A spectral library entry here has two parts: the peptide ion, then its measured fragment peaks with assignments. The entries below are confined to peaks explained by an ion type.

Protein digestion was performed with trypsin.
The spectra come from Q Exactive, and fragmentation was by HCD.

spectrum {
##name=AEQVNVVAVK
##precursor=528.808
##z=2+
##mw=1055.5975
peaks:
84.045(367) Imm-E-H2O
84.082(167) Imm-K-NH3
101.072(719) Imm-Q
102.056(291) Imm-E
129.103(279) y1-H2O
130.087(134) y1-NH3
147.113(423) y1
171.113(22) internal VA
173.092(999) a2
186.124(32) internal VN-CO
200.140(93) internal QV-CO
201.087(724) b2
214.119(65) internal VN
228.134(66) internal QV
228.169(20) y2-H2O
240.098(113) internal EQ-H2O
246.181(126) y2
258.110(93) internal EQ
311.136(50) b3-H2O
313.188(95) internal VNV
317.219(360) y3
329.146(459) b3
384.225(95) internal NVVA
400.220(44) a4
416.286(310) y4
428.213(91) b4
428.767(56) y8++
441.246(22) internal QVNV
484.773(27) y9-NH3++
515.356(113) y5
629.399(501) y6
728.467(551) y7
839.498(207) y8-NH3
856.525(522) y8
967.553(21) y9-H2O
}
Confidence: very high, 99%